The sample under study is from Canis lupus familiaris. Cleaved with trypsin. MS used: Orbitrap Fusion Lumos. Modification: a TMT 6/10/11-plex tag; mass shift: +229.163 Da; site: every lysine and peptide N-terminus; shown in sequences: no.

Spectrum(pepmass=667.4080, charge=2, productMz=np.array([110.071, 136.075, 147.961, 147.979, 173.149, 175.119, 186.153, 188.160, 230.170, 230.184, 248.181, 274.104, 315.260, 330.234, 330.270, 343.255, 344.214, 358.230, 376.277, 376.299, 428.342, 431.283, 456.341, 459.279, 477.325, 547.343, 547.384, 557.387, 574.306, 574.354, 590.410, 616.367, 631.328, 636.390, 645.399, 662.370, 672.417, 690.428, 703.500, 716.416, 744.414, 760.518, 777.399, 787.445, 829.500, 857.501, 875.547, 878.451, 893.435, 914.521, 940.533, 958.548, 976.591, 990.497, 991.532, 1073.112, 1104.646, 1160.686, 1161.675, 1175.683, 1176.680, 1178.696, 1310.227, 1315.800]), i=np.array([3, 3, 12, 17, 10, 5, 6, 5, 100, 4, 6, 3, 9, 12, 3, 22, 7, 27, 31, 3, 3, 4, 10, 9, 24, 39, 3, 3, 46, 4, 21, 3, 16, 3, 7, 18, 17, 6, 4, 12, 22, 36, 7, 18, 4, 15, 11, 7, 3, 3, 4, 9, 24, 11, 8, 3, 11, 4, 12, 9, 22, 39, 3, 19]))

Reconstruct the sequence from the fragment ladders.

Precursor neutral mass is 1332.801 Da (m/z 667.4080, charge state 2+).

y ions: C-terminus first, starting mass water plus a proton (19.018):
y1 376.277: +357.259 = K(+229.16)
y2 477.325: +101.048 = T
y3 590.410: +113.085 = L/I
y4 703.500: +113.090 = L/I
y5 760.518: +57.018 = G
y6 875.547: +115.029 = D
y7 976.591: +101.044 = T
How far from the last y ion to MH+? 357.22 = Q with the terminal +229.16

Here is the b series, read from the N-terminus and starting from a proton (1.007):
b1 358.230: +357.223 = Q with the terminal +229.16
b2 459.279: +101.049 = T
b3 574.306: +115.027 = D
b4 631.328: +57.022 = G
b5 744.414: +113.086 = L/I
b6 857.501: +113.087 = L/I
b7 958.548: +101.047 = T
How far from the last b ion to MH+ minus water? 357.25 = K(+229.16)

The spectrum is assigned to QTDGILTK, calculated mass 1332.802 Da. These steps cannot tell L from I.

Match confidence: 99%
Peak identities: 376.277 y1, 477.325 y2, 590.410 y3, 703.500 y4, 760.518 y5, 875.547 y6, 976.591 y7, 358.230 b1, 459.279 b2, 574.306 b3, 631.328 b4, 744.414 b5, 857.501 b6, 958.548 b7, 940.533 b7-H2O, 330.234 a1, 431.283 a2, 716.416 a5, 829.500 a6, 274.104 internal TDG, 230.170 intact tag